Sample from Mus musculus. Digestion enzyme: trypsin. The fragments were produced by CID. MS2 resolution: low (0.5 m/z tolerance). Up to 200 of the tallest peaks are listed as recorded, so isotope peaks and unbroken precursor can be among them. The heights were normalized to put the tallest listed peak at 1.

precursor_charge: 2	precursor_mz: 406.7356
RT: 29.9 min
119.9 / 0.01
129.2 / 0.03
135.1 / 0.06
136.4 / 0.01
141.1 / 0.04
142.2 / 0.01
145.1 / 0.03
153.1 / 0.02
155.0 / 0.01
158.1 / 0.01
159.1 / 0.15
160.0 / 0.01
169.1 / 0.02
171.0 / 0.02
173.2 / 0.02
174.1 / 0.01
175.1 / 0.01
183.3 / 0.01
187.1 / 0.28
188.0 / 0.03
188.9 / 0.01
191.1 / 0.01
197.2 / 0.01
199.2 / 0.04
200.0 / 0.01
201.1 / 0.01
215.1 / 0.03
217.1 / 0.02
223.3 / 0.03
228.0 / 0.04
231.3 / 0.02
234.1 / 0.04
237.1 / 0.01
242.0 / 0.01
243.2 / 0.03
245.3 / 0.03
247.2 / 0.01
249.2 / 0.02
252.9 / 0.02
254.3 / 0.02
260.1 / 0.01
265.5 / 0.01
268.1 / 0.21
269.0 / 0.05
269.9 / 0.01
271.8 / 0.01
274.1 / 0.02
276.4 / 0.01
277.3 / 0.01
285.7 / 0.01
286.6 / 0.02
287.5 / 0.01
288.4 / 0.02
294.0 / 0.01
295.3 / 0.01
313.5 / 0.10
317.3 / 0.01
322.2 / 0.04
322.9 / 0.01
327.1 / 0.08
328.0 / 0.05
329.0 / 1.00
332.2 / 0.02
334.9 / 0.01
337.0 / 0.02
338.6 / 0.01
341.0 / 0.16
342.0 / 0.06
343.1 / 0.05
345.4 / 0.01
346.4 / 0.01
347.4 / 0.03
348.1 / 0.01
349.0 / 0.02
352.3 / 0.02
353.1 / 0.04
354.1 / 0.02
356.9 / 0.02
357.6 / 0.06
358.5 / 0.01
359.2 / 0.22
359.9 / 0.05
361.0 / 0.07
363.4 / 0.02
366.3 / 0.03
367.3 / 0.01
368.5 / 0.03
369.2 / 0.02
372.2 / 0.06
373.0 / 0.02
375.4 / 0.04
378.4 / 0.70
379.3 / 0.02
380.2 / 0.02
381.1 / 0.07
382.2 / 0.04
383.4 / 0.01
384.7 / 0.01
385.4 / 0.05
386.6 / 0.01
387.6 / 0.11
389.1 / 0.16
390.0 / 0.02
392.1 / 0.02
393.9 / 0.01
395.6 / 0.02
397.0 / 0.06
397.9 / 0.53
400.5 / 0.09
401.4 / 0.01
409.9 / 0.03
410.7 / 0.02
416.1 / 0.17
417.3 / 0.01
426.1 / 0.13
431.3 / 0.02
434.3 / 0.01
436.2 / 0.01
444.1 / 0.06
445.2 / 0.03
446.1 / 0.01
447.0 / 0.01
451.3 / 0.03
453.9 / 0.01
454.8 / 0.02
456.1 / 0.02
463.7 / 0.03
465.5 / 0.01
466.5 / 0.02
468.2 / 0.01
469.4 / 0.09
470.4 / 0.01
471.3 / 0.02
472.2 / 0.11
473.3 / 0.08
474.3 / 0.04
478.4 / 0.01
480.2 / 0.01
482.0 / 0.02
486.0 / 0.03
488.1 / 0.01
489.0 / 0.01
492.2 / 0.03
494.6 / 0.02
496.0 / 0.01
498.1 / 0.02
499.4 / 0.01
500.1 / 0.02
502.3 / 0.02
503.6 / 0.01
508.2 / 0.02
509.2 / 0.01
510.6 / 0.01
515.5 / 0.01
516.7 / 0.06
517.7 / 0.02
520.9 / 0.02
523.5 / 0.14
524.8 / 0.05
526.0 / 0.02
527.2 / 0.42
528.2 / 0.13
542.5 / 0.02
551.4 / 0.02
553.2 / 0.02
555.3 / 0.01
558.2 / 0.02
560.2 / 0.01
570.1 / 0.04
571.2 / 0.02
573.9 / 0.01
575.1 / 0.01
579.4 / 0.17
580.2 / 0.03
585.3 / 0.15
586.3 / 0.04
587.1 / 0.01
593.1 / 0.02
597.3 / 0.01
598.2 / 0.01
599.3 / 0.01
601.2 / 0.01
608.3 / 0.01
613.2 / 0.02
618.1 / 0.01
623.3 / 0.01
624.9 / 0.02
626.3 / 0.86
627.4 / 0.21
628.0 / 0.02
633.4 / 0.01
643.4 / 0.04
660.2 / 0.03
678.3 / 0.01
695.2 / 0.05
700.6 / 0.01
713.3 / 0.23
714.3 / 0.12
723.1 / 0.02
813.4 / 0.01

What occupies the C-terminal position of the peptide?
Lysine, K.

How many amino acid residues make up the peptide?
Residues: 7.

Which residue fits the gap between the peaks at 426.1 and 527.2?
Difference 101.1, in line with threonine (T) (residue mass 101.0).

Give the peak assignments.
y1 at 153.1, a2 at 159.1, b2 at 187.1, b3-H2O at 268.1, a4 at 359.2, b4-H2O at 369.2, precursor-H2O(2+) at 397.9, y3 at 426.1, y4 at 527.2, y4 isotope at 528.2, y5 at 626.3, y5 isotope at 627.4, b6 at 660.2, y6 at 713.3, y6 isotope at 714.3

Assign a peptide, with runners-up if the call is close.
VSVTIC(cam)K(+6) (prob. 0.99)

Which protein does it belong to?
Ribonuclease 2B (Rnase2b, O35292), residues 101 to 107.

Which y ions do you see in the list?
y1, y3, y4, y5 and y6.

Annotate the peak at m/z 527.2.
Peak m/z 527.2 -> y4: the last 4 residues (TICK), charge 1+.

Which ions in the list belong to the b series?
b2 and b6.